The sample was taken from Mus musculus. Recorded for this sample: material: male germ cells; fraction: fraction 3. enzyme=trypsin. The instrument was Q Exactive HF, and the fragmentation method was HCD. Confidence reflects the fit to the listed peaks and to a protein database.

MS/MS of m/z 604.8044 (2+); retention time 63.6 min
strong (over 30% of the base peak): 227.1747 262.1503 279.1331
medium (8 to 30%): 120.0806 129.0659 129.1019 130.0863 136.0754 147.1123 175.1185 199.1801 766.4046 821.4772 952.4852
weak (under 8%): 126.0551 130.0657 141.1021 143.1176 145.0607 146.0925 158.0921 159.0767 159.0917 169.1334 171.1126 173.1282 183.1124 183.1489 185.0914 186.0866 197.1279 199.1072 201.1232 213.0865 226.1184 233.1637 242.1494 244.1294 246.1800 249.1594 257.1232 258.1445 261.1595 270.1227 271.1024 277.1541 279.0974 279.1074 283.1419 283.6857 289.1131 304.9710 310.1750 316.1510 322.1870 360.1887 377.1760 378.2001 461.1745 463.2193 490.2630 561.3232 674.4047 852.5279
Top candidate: GAQWYLIDSR
Confidence: 0.99
Runners-up: none
Molecular formula: C55H81N15O16
Theoretical neutral mass: 1207.5986 Da
Mass error: -3.6 ppm
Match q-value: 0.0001
Measured neutral mass: 1207.594 Da
Peak labels: y1 = 175.1185, y2 = 262.1503, y3 = 377.1760, y4 = 490.2630, y6 = 766.4046, y7 = 952.4852, b2 = 129.0659, b3 = 257.1232, y1-NH3 = 158.0921, int. IDS = 316.1510, immonium Y = 136.0754, immonium W = 159.0917